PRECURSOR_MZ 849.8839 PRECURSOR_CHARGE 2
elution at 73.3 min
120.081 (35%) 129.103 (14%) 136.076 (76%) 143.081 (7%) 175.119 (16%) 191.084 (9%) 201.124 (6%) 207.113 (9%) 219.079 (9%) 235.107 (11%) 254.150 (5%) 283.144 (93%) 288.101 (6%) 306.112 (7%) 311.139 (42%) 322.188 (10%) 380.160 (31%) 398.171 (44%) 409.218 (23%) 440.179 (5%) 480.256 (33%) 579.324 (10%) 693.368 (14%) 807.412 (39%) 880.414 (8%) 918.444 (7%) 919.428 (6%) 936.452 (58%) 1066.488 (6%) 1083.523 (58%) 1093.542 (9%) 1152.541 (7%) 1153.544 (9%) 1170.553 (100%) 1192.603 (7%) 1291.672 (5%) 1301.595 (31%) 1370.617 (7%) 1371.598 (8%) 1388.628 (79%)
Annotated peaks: 120.081 [Imm-F], 136.076 [Imm-Y], 175.119 [y1], 191.084 [SM-28 internal], 207.113 [FS-28 internal], 219.079 [SM internal], 235.107 [FS internal], 283.144 [a2], 288.101 [SMS-18 internal], 306.112 [SMS internal], 311.139 [b2], 322.188 [y2], 380.160 [b3-18], 398.171 [b3], 409.218 [y3], 480.256 [y4], 579.324 [y5], 693.368 [y6], 807.412 [y7], 918.444 [y8-18], 919.428 [y8-17], 936.452 [y8], 1066.488 [y9-17], 1083.523 [y9], 1152.541 [y10-18], 1153.544 [y10-18 M+1], 1170.553 [y10], 1301.595 [y11], 1370.617 [y12-18], 1371.598 [y12-17], 1388.628 [y12]
Interpretation: YFSMSFENNVASFR
Posterior probability: 99%
Molecular formula: C77H107N19O23S; Monoisotopic mass: 1697.7508 Da; Precursor mass error: +1.4 ppm; Share of listed intensity explained: 93%; Cleavages seen: 12 of 13; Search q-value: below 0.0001; From protein: Titin (Ttn, A2ASS6); Protein positions: 6074-6087; Species: Mus musculus; Observed mass: 1697.753 Da; Order not shown by the fragments: Y1-F2

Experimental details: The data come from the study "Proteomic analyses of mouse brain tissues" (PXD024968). The sample was taken from Mus musculus. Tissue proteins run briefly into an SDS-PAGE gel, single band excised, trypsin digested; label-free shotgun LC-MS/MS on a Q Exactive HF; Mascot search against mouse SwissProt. The protein sample was treated with trypsin for digestion. The fragmentation method was HCD, and the measurements were made on Q Exactive HF.